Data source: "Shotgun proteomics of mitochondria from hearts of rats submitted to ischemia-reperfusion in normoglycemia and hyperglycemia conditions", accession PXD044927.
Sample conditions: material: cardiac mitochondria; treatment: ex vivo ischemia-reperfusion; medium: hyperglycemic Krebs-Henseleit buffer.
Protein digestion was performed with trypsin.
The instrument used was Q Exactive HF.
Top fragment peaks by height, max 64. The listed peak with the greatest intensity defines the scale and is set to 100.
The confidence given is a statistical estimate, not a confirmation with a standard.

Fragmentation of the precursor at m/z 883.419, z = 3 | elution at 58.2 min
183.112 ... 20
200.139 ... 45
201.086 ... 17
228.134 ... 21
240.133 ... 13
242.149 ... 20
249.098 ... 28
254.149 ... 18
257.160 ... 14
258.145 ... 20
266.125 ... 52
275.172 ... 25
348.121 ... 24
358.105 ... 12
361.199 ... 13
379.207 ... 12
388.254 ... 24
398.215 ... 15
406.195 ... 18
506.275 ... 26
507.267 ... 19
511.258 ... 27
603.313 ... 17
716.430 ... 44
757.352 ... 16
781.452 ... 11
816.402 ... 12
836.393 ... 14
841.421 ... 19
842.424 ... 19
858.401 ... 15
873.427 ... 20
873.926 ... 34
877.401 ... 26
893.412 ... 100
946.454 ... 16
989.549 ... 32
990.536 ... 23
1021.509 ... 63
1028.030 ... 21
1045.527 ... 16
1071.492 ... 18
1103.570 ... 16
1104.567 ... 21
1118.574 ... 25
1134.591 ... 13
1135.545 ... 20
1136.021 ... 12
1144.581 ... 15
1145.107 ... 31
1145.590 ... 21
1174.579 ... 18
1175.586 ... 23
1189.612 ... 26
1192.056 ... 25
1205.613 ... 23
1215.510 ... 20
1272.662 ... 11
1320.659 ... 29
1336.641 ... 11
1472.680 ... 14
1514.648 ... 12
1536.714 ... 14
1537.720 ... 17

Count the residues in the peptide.
Number of residues: 22.

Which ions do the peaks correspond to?
ion	m/z
y4	506.275
y7 +TND	836.393
y8 +G	893.412
y9 +K	1021.509
y9++	511.258
y10 +L	1134.591
y11 +A	1205.613
y11++	603.313
y12 +D	1320.659
y16++	946.454
y18++ +SY	1071.492
y20++ +IQ	1192.056
b2 +HQ	266.125
b3 +I	379.207
b4 +Q	507.267
b6 +SY	757.352
b7 +T	858.401
b9 +C[Nethylmaleimide]E	1215.510
b12 +IDA	1514.648
b2-NH3	249.098
b3-H2O	361.199
parent-H2O+++	877.401
QI internal	242.149
C[Nethylmaleimide]E internal	358.105

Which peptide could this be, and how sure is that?
1. HQIQSYTC[Nethylmaleimide]EIDALKGTNDSLMR 0.99

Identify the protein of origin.
Desmin (Des, P48675), residues 325 to 346.

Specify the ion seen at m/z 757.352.
That peak, m/z 757.352, is b6: the first 6 residues (HQIQSY), charge 1+.

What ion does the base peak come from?
The signal at m/z 893.412 corresponds to y8, namely the last 8 residues (GTNDSLMR), charge 1+.